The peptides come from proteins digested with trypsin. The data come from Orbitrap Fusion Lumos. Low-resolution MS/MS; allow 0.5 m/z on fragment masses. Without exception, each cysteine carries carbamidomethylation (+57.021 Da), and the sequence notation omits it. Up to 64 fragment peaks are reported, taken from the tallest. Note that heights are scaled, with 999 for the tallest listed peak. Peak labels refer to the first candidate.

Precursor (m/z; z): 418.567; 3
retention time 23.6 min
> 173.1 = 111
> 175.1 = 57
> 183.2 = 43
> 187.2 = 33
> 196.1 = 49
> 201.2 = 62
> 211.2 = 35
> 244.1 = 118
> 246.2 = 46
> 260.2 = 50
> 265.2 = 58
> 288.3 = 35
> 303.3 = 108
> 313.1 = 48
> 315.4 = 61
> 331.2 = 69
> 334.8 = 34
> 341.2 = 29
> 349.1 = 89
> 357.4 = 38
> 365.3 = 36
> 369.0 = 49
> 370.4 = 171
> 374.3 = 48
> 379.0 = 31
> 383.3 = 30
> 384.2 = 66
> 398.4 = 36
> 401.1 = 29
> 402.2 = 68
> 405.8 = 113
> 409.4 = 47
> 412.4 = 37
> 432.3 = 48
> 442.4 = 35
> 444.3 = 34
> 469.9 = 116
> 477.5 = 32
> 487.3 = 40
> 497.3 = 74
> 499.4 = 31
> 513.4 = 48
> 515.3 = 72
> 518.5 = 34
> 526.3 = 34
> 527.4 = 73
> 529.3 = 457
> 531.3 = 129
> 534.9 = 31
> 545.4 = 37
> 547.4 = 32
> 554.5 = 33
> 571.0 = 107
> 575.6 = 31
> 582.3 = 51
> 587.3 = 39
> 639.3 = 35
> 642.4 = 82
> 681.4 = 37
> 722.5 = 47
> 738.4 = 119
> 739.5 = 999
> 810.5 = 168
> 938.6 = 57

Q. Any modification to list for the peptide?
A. No reportable modification.

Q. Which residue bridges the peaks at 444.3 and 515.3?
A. With a residue mass of 71.0, alanine (A) matches the gap of 71.0.

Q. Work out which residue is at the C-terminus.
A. Arginine, R.

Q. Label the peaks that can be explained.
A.
175.1  y1+
303.3  y2+
432.3  y3+
529.3  y4+
642.4  y5+
739.5  y6+
370.4  y6++
810.5  y7+
405.8  y7++
938.6  y9+
469.9  y9++
527.4  y10++
571.0  y11++
201.2  b2+
444.3  b5+
515.3  b6+
497.3  b6-H2O+
531.3  b11-H2O++
173.1  a2+

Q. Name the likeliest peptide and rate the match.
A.
  LSDGAAPLPEKR [99%]

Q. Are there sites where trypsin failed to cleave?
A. The missed-cleavage count is 1, with no cut after K11.

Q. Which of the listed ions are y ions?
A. y1, y2, y3, y4, y5, y6, y7, y9, y10 and y11.

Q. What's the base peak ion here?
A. The peak at m/z 739.5 belongs to y6+, i.e. the last 6 residues (PLPEKR), charge 1+.